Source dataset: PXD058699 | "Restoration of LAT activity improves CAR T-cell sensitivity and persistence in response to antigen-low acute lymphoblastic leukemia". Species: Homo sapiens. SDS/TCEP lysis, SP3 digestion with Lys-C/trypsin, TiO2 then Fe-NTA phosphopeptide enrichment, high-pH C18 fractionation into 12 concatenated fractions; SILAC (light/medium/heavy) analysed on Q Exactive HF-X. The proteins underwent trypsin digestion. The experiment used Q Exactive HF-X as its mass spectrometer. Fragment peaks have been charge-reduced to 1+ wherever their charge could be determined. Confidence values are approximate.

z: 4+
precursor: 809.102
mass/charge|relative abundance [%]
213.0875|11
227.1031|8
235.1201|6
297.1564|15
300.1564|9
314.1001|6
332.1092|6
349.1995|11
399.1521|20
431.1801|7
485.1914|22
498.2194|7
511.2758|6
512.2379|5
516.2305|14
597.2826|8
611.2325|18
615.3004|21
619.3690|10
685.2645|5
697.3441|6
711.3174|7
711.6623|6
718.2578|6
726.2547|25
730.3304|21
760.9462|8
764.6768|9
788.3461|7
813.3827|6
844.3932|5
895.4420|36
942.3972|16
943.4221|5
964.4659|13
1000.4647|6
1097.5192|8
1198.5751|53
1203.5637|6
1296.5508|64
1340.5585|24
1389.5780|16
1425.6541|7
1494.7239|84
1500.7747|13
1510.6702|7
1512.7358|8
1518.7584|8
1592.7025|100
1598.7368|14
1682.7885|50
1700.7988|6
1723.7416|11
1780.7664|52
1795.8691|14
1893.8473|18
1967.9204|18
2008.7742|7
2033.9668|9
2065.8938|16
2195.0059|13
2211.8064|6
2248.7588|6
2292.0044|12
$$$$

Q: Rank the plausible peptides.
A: ALDSEVDPDPEGDLGMPAQPHS(+79.97)PTGEAQHR
ID confidence: 99%

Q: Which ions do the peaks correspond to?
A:
511.28  y4
697.34  y6
895.44  y8
1296.55  y11
1592.70  y14
1723.74  y15
1780.77  y16
1893.85  y17
2065.89  y19
2292.00  y21
764.68  y21³⁺
300.16  b3
516.23  b5
615.30  b6
730.33  b7
942.40  b9
1340.56  b13
1510.67  b15
964.47  y9-H3PO4
1198.58  y11-H3PO4
1494.72  y14-H3PO4
788.35  y14-NH3²⁺
813.38  y15-H3PO4²⁺
1682.79  y16-H3PO4
1795.87  y17-H3PO4
1967.92  y19-H3PO4
1097.52  y21-H3PO4²⁺
1203.56  y23-H3PO4²⁺
498.22  b5-H2O
597.28  b6-H2O
213.09  internal DP
227.10  internal PE
235.12  internal PH
297.16  internal PAQ
314.10  internal DSE-H2O
332.11  internal DSE
399.15  internal DPEG
431.18  internal DSEV
512.24  internal PEGDL
611.23  internal PDPEGD

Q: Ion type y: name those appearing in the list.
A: y4, y6, y8, y11, y14, y15, y16, y17, y19 and y21.